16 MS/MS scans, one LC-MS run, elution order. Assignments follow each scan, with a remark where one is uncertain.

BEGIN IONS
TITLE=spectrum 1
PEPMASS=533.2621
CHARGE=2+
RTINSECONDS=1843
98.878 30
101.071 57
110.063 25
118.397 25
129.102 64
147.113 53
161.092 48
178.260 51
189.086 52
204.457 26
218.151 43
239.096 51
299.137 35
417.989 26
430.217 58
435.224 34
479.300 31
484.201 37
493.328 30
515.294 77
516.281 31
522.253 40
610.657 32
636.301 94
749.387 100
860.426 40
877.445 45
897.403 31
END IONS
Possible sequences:
- TSQLNSSSNK: confident
Molecular formula: C41H72N14O19
Explained intensity: 57%
Precursor neutral mass: 1064.510 Da
Matched peaks: 101.07 (imm Q), 129.10 (y1-H2O), 147.11 (y1), 161.09 (a2), 189.09 (b2), 299.14 (b3-H2O), 430.22 (y8-H2O++), 435.22 (y4), 522.25 (y5), 636.30 (y6), 749.39 (y7), 860.43 (y8-NH3), 877.45 (y8)

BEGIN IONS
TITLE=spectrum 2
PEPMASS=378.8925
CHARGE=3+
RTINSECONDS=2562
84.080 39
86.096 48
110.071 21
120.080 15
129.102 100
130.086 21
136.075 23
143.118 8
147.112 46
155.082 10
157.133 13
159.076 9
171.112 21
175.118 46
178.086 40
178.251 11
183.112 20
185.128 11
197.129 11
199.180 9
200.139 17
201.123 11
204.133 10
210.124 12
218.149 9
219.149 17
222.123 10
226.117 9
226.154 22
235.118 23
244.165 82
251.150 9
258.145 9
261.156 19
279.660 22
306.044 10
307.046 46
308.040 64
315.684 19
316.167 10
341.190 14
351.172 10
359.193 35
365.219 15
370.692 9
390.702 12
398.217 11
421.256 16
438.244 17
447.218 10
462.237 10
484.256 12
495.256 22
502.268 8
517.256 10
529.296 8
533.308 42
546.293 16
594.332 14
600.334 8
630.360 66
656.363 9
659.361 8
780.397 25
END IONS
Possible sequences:
- ILKPHVGENK: confident
Molecular formula: C51H87N15O14
Explained intensity: 26%
Precursor neutral mass: 1133.656 Da
Matched peaks: 84.08 (imm K-NH3), 86.10 (imm L/I), 110.07 (imm H), 129.10 (y1-H2O), 130.09 (y1-NH3), 147.11 (y1), 199.18 (a2), 218.15 (b4-NH3++), 261.16 (y2), 390.70 (y7++), 447.22 (y4), 780.40 (y7)

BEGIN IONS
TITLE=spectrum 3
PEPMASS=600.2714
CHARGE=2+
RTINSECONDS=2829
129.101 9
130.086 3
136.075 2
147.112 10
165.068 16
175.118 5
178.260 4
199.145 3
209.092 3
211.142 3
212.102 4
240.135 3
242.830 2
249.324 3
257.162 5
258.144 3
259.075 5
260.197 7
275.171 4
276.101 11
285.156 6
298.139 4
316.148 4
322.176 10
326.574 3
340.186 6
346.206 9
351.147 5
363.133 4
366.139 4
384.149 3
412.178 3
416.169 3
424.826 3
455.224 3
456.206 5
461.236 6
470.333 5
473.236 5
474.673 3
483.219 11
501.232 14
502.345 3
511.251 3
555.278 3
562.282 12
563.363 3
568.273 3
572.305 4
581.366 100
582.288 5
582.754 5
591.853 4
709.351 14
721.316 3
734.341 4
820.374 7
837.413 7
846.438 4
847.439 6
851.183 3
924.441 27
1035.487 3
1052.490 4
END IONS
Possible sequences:
- M[Oxidation]QSQFTDAQK: confident
Molecular formula: C49H78N14O19S
Explained intensity: 33%
Precursor neutral mass: 1198.528 Da
Matched peaks: 129.10 (y1-H2O), 130.09 (y1-NH3), 147.11 (y1), 212.10 (b2-CH4SO), 257.16 (y2-H2O), 258.14 (y2-NH3), 259.08 (b2-NH3), 275.17 (y2), 276.10 (b2), 346.21 (y3), 363.13 (b3), 461.24 (y4), 562.28 (y5), 568.27 (parent-CH4SO++), 709.35 (y6), 820.37 (y7-NH3), 837.41 (y7), 924.44 (y8), 1052.49 (y9)

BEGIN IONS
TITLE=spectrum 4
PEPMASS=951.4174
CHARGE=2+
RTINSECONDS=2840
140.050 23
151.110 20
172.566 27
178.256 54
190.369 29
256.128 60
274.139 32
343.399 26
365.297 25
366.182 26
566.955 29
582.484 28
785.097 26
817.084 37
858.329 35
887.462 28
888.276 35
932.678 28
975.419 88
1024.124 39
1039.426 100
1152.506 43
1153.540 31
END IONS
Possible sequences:
- SSVAGSSSSLGGSNNM[Oxidation]SSNR: tentative
Precursor neutral mass: 1900.820 Da
Matched peaks: 256.13 (b3-H2O), 274.14 (b3), 975.42 (y10-CH4SO), 1039.43 (y10), 1152.51 (y11)

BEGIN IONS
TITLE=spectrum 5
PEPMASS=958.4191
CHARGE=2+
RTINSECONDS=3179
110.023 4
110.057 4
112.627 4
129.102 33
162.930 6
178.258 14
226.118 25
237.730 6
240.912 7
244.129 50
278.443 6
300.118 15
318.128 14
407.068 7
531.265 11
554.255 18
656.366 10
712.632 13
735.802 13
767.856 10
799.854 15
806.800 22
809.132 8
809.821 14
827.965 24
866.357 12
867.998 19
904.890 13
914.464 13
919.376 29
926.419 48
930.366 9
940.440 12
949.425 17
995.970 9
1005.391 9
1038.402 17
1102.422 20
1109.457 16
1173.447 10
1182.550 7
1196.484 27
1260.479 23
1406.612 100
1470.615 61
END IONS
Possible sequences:
- TTDKPLSAGDM[Oxidation]NDEYSR: fairly confident
Molecular formula: C77H122N22O33S
Explained intensity: 50%
Precursor neutral mass: 1914.824 Da
Matched peaks: 300.12 (b3-H2O), 318.13 (b3), 554.26 (y4), 656.37 (b6), 735.80 (y13++), 767.86 (y14-CH4SO++), 799.85 (y14++), 926.42 (parent-CH4SO++), 930.37 (y7), 949.43 (parent-H2O++), 1102.42 (y9), 1173.45 (y10), 1196.48 (y11-CH4SO), 1260.48 (y11), 1406.61 (y13-CH4SO), 1470.62 (y13)

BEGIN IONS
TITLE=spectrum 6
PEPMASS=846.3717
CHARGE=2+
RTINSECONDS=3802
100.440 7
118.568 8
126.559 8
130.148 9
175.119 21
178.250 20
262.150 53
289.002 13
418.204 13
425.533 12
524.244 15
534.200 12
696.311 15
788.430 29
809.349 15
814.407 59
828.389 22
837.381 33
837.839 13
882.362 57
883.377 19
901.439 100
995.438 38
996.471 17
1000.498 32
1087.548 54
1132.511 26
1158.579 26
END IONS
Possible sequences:
- DSSDEASVSPIADNER: fairly confident
Molecular formula: C66H106N20O32
Explained intensity: 41%
Precursor neutral mass: 1690.729 Da
Matched peaks: 175.12 (y1), 418.20 (y3), 814.41 (y7), 901.44 (y8), 1000.50 (y9), 1087.55 (y10), 1158.58 (y11)

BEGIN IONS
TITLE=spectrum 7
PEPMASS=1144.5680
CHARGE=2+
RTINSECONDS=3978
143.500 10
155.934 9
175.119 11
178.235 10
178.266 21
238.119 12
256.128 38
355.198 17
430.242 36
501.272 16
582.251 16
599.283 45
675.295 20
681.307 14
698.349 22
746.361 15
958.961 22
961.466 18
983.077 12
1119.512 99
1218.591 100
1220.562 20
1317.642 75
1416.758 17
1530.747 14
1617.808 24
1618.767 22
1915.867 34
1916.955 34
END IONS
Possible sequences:
- VSSVPSNSNVVVGTTNAC[+71.0371]APSAR: fairly confident
Precursor neutral mass: 2287.121 Da
Matched peaks: 175.12 (y1), 256.13 (b3-H2O), 355.20 (b4-H2O), 430.24 (y4), 501.27 (y5), 746.36 (y7), 961.47 (y9), 1119.51 (y11), 1218.59 (y12), 1317.64 (y13), 1530.75 (y15), 1617.81 (y16)

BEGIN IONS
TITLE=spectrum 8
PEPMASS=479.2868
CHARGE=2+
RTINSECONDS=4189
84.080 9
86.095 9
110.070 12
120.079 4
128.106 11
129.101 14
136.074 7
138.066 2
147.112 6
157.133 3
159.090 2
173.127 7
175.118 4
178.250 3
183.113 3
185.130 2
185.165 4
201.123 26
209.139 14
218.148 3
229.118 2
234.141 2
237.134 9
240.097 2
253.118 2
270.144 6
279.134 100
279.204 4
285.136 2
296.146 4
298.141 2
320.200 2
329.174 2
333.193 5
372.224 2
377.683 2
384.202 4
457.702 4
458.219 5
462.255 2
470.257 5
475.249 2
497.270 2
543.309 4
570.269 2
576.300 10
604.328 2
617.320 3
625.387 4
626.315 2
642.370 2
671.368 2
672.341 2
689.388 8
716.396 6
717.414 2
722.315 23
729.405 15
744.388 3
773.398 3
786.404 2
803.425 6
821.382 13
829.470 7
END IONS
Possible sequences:
- KLVFHWK: fairly confident
Molecular formula: C49H72N12O8
Explained intensity: 20%
Precursor neutral mass: 956.559 Da
Matched peaks: 84.08 (imm K-NH3), 86.10 (imm L/I), 110.07 (imm H), 120.08 (imm F), 129.10 (y1-H2O), 147.11 (y1), 159.09 (imm W), 333.19 (y2), 470.26 (y3), 617.32 (y4), 625.39 (b5), 716.40 (y5), 829.47 (y6)

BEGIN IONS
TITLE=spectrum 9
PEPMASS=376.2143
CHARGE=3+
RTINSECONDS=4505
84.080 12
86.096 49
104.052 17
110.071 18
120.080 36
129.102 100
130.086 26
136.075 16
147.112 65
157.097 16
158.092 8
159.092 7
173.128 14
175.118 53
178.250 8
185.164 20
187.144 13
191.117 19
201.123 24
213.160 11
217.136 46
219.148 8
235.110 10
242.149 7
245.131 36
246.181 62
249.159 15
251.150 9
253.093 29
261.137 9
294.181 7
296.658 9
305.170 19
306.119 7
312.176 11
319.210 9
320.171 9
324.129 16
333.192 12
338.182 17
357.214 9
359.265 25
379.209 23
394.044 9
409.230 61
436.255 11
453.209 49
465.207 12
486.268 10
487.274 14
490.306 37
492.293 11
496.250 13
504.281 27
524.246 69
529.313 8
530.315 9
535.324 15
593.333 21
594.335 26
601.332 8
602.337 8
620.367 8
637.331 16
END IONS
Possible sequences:
- SLHDAIMIVK: confident
Molecular formula: C50H87N13O14S
Explained intensity: 46%
Precursor neutral mass: 1125.621 Da
Matched peaks: 84.08 (imm K-NH3), 86.10 (imm L/I), 104.05 (imm M), 110.07 (imm H), 129.10 (y1-H2O), 130.09 (y1-NH3), 147.11 (y1), 173.13 (a2), 201.12 (b2), 246.18 (y2), 320.17 (b3-H2O), 324.13 (HDA internal), 338.18 (b3), 359.27 (y3), 453.21 (b4), 490.31 (y4), 496.25 (a5), 524.25 (b5), 637.33 (b6)

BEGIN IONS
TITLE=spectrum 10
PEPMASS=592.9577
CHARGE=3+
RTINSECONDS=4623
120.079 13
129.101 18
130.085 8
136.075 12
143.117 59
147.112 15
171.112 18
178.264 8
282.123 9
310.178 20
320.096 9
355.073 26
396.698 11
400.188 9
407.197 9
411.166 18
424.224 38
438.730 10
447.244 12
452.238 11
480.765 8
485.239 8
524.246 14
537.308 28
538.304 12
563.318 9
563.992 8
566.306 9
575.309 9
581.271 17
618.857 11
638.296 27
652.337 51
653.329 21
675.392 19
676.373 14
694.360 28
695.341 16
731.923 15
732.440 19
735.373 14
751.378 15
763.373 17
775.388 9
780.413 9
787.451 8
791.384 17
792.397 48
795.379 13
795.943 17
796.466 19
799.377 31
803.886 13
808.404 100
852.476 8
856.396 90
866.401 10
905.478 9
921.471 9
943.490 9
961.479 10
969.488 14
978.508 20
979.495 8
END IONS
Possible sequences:
- GLSGHELNLGM[Oxidation]DINYK: confident
Molecular formula: C76H121N21O26S
Explained intensity: 64%
Precursor neutral mass: 1775.851 Da
Matched peaks: 130.09 (y1-NH3), 136.08 (imm Y), 143.12 (a2), 147.11 (y1), 171.11 (b2), 282.12 (SGH internal), 310.18 (y2), 320.10 (GM[Oxidation]D internal), 400.19 (y6++), 407.20 (y3-NH3), 411.17 (SGHE internal), 424.22 (y3), 452.24 (b9-H2O++), 485.24 (y8++), 537.31 (y4), 581.27 (b6), 652.34 (y5), 694.36 (b7), 735.37 (y6-CH4SO), 751.38 (y13-H2O++), 791.38 (b8-NH3), 792.40 (y7-CH4SO), 795.38 (y14-NH3++), 799.38 (y6), 803.89 (y14++), 808.40 (b8), 856.40 (y7), 905.48 (y8-CH4SO), 921.47 (b9), 961.48 (b10-NH3), 969.49 (y8), 978.51 (b10)

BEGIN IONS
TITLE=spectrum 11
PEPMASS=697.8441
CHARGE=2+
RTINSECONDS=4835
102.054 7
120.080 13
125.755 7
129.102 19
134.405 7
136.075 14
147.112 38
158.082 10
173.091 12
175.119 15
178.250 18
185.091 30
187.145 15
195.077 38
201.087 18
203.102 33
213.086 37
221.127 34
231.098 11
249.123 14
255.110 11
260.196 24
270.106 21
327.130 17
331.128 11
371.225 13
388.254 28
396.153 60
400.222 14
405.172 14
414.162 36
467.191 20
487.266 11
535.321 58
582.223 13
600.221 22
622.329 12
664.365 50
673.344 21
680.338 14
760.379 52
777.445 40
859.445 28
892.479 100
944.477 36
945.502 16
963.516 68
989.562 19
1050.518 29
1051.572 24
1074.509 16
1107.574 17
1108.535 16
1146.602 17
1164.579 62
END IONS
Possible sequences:
- ETGGSADLEFQIK: confident
Molecular formula: C60H95N15O23
Explained intensity: 53%
Precursor neutral mass: 1393.674 Da
Matched peaks: 102.05 (a1), 120.08 (imm F), 129.10 (y1-H2O), 147.11 (y1), 203.10 (a2), 213.09 (b2-H2O), 231.10 (b2), 260.20 (y2), 270.11 (b3-H2O), 327.13 (b4-H2O), 371.23 (y3-NH3), 388.25 (y3), 414.16 (b5-H2O), 535.32 (y4), 600.22 (b7-H2O), 664.37 (y5), 777.45 (y6), 892.48 (y7), 945.50 (y8-H2O), 963.52 (y8), 1107.57 (y10), 1146.60 (y11-H2O), 1164.58 (y11)

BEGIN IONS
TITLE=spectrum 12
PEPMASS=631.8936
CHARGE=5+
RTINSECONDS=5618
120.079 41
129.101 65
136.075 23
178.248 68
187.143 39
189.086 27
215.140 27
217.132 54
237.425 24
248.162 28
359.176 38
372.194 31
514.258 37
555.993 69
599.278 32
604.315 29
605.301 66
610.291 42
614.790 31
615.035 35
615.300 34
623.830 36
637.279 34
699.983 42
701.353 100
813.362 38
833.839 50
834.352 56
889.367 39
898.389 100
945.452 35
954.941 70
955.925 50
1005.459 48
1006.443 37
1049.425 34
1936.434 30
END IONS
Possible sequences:
- LKDWSAPFNSTIEM[Oxidation]TFHESQEFHETK: tentative
Precursor neutral mass: 3154.432 Da
Matched peaks: 120.08 (imm F), 129.10 (y1-H2O), 248.16 (y2), 514.26 (y4), 615.30 (b11-H2O++), 701.35 (b6), 889.37 (y14-H2O++), 898.39 (y14++), 954.94 (y15++), 1005.46 (y8)

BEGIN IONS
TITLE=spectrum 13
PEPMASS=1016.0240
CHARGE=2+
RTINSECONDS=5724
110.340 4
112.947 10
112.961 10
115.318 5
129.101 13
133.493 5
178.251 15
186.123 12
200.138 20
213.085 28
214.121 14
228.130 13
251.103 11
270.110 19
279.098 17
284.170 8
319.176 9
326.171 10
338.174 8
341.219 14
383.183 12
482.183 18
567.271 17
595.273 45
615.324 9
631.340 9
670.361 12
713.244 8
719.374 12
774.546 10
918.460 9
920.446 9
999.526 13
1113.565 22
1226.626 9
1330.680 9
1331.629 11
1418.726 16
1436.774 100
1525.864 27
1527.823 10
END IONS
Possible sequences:
- GPDPDIPLITDNLSGIEHK: fairly confident
Molecular formula: C89H143N23O31
Explained intensity: 40%
Precursor neutral mass: 2030.033 Da
Matched peaks: 129.10 (y1-H2O), 270.11 (b3), 284.17 (y2), 326.17 (PDI internal), 482.18 (b5), 595.27 (b6), 670.36 (y6), 1113.57 (y10), 1226.63 (y11), 1436.77 (y13)

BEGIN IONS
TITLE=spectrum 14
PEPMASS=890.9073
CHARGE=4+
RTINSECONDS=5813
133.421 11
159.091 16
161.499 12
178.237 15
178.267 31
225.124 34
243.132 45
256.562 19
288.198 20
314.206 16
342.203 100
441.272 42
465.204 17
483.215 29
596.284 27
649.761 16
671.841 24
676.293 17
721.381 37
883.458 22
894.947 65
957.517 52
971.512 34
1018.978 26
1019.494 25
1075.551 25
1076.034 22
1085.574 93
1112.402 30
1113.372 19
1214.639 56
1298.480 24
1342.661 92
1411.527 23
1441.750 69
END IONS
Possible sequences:
- DM[Oxidation]GGRDEGYDWLIM[Oxidation]TPGVGLDDKGDALGQQYR: tentative
Precursor neutral mass: 3559.600 Da
Matched peaks: 159.09 (imm W), 894.95 (y17++), 1018.98 (y19++), 1075.55 (y20++), 1112.40 (b10), 1298.48 (b11)

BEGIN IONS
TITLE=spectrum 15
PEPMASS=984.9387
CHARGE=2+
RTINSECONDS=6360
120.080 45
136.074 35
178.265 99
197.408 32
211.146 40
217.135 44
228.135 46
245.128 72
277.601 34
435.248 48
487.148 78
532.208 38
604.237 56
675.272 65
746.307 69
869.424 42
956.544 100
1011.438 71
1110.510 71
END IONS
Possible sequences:
- [+42.0106]-MDSEVAALVIDNGSGM[+15.9949]C[+71.0371]K: fairly confident
Precursor neutral mass: 1967.863 Da
Matched peaks: 604.24 (b5), 675.27 (b6), 746.31 (b7), 1011.44 (y9), 1110.51 (y10)

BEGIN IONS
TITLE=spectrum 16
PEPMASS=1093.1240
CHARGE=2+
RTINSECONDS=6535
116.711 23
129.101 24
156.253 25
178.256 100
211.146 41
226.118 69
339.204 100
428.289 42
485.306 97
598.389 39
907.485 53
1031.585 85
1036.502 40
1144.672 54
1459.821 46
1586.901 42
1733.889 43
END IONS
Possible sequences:
- IPQIFQSNLITNFALGPALK: fairly confident
Molecular formula: C103H165N25O27
Explained intensity: 64%
Precursor neutral mass: 2184.233 Da
Matched peaks: 129.10 (y1-H2O), 211.15 (b2), 226.12 (PQ internal), 339.20 (b3), 428.29 (y4), 485.31 (y5), 598.39 (y6), 1031.59 (y10), 1144.67 (y11), 1586.90 (y15)

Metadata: Experimental condition: organism: Saccharomyces cerevisiae. Proteins were proteolysed with trypsin. Fragmented by HCD.